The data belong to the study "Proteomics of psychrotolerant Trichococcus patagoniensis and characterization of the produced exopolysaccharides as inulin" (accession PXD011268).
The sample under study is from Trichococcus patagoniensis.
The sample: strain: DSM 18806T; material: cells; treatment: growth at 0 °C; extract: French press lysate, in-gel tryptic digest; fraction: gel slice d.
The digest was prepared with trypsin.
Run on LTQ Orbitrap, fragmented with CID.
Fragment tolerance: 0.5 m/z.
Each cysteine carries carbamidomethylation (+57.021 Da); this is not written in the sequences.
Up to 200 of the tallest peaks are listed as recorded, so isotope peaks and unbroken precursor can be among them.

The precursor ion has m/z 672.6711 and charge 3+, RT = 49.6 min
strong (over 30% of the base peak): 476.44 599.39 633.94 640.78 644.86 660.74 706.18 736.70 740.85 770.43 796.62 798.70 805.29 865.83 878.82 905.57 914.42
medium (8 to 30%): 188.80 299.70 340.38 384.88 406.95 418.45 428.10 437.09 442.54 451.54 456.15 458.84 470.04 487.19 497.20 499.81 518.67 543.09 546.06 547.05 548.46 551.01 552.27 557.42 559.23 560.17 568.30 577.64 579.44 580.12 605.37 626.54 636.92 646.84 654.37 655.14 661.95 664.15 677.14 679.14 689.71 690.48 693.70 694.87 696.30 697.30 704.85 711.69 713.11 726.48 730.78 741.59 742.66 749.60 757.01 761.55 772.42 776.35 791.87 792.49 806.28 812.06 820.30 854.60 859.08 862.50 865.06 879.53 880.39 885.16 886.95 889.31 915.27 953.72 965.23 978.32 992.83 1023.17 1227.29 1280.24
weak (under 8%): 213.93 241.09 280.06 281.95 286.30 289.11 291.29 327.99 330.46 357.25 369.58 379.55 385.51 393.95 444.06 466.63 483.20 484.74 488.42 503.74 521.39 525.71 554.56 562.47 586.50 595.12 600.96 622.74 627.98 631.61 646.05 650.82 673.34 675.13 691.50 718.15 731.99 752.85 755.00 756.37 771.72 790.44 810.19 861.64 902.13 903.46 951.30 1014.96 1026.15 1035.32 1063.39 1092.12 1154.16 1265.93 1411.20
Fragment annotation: 476.44 (y4), 736.70 (y6), 865.83 (y7), 577.64 (y9++), 633.94 (y10++), 740.85 (y12++), 914.42 (y15++), 965.23 (y16++), 640.78 (b11++)
Possible sequences: {"STAFETLICKEMETVTR": "near certain, 99%"}
Modified residues: only the fixed ones
Elemental formula: C85H142N22O30S2
Error: +10.5 ppm
Intensity explained: 18%
Backbone bonds with an ion: 8 of 16
Protein match: Glucitol operon activator protein GutM (C8U37_11153, A0A2T5IJG7)
Position in protein: 112-128
Species: Trichococcus patagoniensis
Measured neutral mass: 2014.991 Da